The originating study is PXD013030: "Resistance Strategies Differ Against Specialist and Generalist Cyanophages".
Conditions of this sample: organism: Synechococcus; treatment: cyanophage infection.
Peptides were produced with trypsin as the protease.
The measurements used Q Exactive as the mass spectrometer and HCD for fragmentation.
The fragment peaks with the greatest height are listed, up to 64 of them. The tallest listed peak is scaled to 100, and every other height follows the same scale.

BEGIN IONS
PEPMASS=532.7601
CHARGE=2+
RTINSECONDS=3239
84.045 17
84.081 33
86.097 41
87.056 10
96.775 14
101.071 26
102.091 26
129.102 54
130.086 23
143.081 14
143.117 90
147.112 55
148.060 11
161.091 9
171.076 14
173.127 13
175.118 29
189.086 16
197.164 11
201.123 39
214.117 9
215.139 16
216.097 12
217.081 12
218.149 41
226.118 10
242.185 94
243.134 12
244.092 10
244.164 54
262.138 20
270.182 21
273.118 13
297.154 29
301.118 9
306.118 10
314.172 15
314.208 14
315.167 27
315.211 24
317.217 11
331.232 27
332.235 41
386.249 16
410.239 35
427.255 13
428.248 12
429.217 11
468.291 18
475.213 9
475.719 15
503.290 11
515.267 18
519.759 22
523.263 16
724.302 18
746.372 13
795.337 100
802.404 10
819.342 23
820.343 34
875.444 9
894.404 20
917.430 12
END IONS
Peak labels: 175.118 = y1, 724.302 = y6, 795.337 = y7, 894.404 = y8, 270.182 = b2, 143.117 = a1, 242.185 = a2, 86.097 = imm L/I, 87.056 = imm N
Assignment: (+57.02)-LVAC(+57.02)NSTSR [fair, 80%]